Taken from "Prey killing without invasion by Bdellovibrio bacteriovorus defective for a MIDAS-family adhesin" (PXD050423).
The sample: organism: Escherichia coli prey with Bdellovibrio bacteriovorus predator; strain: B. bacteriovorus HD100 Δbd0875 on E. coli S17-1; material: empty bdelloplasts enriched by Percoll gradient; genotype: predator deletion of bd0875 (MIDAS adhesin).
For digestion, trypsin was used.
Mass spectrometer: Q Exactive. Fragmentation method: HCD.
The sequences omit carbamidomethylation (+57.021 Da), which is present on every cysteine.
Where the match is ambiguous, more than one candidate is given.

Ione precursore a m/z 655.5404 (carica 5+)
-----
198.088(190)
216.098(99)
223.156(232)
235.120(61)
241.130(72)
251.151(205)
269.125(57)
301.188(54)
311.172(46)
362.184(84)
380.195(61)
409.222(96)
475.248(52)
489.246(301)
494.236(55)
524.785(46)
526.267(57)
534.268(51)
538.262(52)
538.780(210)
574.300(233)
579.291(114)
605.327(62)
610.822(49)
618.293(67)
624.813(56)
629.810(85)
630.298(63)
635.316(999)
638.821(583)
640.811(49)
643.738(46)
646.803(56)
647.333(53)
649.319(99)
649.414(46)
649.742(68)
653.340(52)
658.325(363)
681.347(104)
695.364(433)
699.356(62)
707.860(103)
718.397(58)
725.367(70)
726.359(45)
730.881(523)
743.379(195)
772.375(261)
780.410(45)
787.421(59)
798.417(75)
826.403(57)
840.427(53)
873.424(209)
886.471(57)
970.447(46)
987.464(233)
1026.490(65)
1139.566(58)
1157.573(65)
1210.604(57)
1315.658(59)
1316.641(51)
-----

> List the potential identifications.
HIEYSLPHVAELALGGTAVGTGLNTHPEYAR [firm, 99%]

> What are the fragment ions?
198.088 int(NT-H2O) | 216.098 int(NT) | 223.156 a2 | 235.120 int(PH) | 251.151 b2 | 362.184 b3-H2O | 380.195 b3 | 409.222 y3 | 489.246 b8++ | 494.236 y8++ | 534.268 int(PHVAE) | 538.262 y4 | 538.780 b9++ | 574.300 b10++ | 579.291 y10++ | 618.293 y5-NH3 | 629.810 y11++ | 635.316 y5 | 638.821 b11++ | 649.319 y12-H2O++ | 658.325 y12++ | 695.364 b12++ | 707.860 y13++ | 730.881 b13++ | 743.379 b6 | 772.375 y6 | 787.421 b14++ | 840.427 b7 | 873.424 y7 | 970.447 y8-NH3 | 987.464 y8 | 1139.566 y10-H2O | 1157.573 y10

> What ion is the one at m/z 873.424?
Identity of m/z 873.424: y7 - the last 7 residues (THPEYAR), charge 1+.

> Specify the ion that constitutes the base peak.
That peak, m/z 635.316, is y5: the last 5 residues (PEYAR), charge 1+.

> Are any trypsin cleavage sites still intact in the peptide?
The peptide contains none.